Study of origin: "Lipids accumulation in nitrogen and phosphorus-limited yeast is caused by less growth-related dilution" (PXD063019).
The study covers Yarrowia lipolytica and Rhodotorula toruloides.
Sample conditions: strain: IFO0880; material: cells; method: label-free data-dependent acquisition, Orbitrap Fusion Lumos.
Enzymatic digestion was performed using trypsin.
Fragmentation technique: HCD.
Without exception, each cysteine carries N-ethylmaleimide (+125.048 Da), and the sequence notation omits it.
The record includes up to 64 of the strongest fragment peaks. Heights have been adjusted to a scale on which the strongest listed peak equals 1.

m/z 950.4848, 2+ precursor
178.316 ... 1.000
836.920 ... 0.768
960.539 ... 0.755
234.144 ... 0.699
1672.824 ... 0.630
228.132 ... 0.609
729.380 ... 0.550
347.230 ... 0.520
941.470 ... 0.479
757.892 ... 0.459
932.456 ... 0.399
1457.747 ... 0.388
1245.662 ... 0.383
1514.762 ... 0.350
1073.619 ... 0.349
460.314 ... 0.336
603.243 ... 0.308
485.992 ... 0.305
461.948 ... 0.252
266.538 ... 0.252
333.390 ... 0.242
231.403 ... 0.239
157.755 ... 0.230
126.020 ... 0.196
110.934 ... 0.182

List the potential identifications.
VQTGGPDGDLGSNEILLSK (confident)

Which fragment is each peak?
ion	m/z
b2	228.132
y2	234.144
y3	347.230
y4	460.314
y14^2	729.380
y15^2	757.892
y17^2	836.920
precursor-H2O^2	941.470
y9	960.539
y10	1073.619
y12	1245.662
y14	1457.747
y15	1514.762
y17	1672.824